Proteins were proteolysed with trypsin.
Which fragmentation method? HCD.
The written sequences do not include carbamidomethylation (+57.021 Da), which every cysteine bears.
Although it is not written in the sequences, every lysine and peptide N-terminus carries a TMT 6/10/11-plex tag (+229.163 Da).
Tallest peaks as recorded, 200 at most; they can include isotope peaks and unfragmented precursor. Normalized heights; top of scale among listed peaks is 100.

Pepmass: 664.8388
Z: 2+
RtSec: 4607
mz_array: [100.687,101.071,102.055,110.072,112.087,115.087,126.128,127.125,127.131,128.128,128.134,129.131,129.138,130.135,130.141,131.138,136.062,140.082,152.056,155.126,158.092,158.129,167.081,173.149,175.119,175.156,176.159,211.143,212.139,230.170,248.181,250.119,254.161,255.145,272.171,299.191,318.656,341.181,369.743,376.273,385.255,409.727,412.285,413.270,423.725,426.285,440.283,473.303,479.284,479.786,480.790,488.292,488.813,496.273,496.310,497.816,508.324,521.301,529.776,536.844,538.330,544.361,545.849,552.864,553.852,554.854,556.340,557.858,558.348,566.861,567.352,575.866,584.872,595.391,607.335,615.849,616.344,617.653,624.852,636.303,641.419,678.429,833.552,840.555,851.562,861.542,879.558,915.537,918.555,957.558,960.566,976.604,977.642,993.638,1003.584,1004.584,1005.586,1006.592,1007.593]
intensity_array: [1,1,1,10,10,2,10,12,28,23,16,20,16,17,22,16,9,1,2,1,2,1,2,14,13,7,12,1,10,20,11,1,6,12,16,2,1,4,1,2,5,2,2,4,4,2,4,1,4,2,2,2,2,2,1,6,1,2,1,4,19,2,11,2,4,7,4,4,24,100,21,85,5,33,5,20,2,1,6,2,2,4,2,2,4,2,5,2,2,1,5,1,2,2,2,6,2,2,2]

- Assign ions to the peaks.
    175.119 y1
  272.171 y2
  385.255 y3
  595.391 y5
  158.092 y1-NH3
  254.161 y2-H2O
  255.145 y2-NH3
  678.429 y6-H3PO4
  636.303 b3-H3PO4
  423.725 b5-H3PO4++
  615.849 precursor-H3PO4++
  112.087 immonium R-NH3
  230.170 cleaved tag
  126.128 tag reporter
  127.125 tag reporter
  127.131 tag reporter
  128.128 tag reporter
  128.134 tag reporter
  129.131 tag reporter
  129.138 tag reporter
  130.135 tag reporter
  130.141 tag reporter
  131.138 tag reporter

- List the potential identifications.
  S[Phospho]RT[Phospho]PLLPR (0.99)